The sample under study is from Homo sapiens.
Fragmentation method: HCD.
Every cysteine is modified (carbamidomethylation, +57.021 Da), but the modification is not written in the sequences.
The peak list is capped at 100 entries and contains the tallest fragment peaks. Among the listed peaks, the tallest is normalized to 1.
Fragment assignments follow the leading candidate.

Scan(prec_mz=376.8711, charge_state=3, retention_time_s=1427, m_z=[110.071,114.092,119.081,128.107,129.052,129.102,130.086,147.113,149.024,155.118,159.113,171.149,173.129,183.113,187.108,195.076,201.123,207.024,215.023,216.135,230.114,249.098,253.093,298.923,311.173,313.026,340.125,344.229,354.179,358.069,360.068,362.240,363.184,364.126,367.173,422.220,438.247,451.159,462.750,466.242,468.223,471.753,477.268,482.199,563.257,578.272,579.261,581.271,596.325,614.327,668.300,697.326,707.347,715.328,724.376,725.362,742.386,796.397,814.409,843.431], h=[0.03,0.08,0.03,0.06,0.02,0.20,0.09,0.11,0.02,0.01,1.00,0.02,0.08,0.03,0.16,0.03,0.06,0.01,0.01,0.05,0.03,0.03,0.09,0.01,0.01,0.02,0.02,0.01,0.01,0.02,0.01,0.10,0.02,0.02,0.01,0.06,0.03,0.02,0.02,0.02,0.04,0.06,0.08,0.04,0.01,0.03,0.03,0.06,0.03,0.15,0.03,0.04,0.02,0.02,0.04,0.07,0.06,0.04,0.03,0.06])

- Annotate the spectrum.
  147.11 = y_1 +K | 362.24 = y_3 +SK | 477.27 = y_4 +D | 614.33 = y_5 +H | 742.39 = y_6 +Q | 843.43 = y_7 +T | 422.22 = y_7^2+ | 471.75 = y_8^2+ +V | 187.11 = b_2 +SV | 129.10 = y_1-H2O | 130.09 = y_1-NH3 | 344.23 = y_3-H2O | 724.38 = y_6-H2O | 725.36 = y_6-NH3 | 363.18 = y_6-NH3^2+ | 462.75 = y_8-H2O^2+ | 159.11 = a_2 | 173.13 = internal VT-CO | 183.11 = internal VT-H2O | 201.12 = internal VT | 216.14 = internal SK | 230.11 = internal TQ | 253.09 = internal HD | 340.13 = internal HDS | 367.17 = internal TQH | 466.24 = internal VTQH | 468.22 = internal HDSK | 482.20 = internal TQHD | 110.07 = imm(H)

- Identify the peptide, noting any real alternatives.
  SVVTQHDSKK
Estimated confidence: high

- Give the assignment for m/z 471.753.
  mz=471.753; ion=y_8^2+; description=the last 8 residues (VTQHDSKK), charge 2+

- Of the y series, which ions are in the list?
  y1, y3, y4, y5, y6, y7 and y8.